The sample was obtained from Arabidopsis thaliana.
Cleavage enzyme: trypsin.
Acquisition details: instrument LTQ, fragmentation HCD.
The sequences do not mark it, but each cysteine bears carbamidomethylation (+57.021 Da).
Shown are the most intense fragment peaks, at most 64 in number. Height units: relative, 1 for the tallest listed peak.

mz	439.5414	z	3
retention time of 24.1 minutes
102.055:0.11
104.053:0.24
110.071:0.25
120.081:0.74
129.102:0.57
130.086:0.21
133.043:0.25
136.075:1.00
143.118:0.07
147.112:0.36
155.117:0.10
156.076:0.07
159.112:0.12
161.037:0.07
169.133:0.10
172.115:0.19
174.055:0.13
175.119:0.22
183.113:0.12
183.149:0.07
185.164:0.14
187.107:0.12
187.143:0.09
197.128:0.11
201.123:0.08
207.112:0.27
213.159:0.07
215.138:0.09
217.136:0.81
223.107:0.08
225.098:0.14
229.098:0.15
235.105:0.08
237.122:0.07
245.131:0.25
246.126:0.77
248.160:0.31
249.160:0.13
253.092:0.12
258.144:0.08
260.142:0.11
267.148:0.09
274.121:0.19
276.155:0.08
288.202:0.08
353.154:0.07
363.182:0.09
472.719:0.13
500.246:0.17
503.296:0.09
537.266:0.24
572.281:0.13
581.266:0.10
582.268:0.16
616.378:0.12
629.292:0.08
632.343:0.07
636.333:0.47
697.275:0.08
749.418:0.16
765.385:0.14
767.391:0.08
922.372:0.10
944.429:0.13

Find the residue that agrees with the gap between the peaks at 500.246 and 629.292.
With a residue mass of 129.043, glutamate (E) matches the gap of 129.046.

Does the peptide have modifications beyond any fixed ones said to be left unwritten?
Nope.

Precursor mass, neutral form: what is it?
It is 1315.602 Da, since (m/z − 1.00728) × 3 gives that value.

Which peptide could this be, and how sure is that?
CLVSDLEHDTK
Posterior probability: 99%
Also possible: none close

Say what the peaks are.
[(102.055, "E immonium"), (110.071, "H immonium"), (129.102, "y1-H2O"), (130.086, "y1-NH3"), (133.043, "a1"), (147.112, "y1"), (246.126, "a2"), (248.160, "y2"), (274.121, "b2"), (472.719, "y8++"), (500.246, "y4"), (629.292, "y5"), (944.429, "y8")]

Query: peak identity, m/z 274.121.
Ion b2 is the peak at m/z 274.121: the first 2 residues (CL), charge 1+.

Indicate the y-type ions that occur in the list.
y1, y2, y4, y5 and y8.

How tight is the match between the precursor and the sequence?
theoretical_mz=439.5432; error=-4.1 ppm.